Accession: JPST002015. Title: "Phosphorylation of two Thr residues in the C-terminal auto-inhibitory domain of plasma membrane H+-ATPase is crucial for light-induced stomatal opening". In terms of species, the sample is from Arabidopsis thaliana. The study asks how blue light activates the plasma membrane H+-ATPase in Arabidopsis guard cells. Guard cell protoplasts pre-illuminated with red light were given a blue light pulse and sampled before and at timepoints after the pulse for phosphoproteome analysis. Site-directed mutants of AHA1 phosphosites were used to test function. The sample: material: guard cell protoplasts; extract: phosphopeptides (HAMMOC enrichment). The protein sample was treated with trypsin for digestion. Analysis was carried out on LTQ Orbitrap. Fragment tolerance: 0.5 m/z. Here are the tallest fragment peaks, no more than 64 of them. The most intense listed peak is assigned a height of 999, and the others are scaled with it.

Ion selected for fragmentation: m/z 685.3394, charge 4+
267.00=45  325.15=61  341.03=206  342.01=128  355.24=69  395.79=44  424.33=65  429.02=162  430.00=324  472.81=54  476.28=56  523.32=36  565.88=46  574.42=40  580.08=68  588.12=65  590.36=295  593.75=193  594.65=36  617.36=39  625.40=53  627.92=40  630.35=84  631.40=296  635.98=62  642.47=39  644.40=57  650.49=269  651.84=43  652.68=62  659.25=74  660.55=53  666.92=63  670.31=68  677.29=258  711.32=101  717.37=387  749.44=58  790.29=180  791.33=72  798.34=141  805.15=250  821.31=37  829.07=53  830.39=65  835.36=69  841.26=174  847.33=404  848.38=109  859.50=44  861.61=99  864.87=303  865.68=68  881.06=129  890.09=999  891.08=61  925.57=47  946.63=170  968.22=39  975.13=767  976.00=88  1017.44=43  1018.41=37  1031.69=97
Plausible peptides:
1) DKKEDDNVTITGYELGLGLSNEEAK: confident
Calculated monoisotopic mass: 2737.3294 Da; Explained intensity: 68%; Bonds covered: 11 of 24; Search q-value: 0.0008; Protein match: Serine/threonine-protein kinase BLUS1 (BLUS1, O23304); Precursor neutral mass: 2737.328 Da; Stretches of unproven order: D1-E14
Peak identities: {"476.28": "y4", "590.36": "y5", "677.29": "y6", "790.29": "y7", "847.33": "y8", "1017.44": "y10", "805.15": "b14^2", "861.61": "b15^2", "890.09": "b16^2", "593.75": "b16^3", "946.63": "b17^2", "631.40": "b17^3", "975.13": "b18^2", "1031.69": "b19^2", "717.37": "b20^3", "798.34": "b22^3", "841.26": "b23^3", "864.87": "b24^3", "830.39": "y8-NH3", "355.24": "b3-NH3", "881.06": "b16-H2O^2", "630.35": "y12^2 or b11^2", "650.49": "b18^3 or b12-NH3^2", "791.33": "y7+i", "848.38": "y8+i"}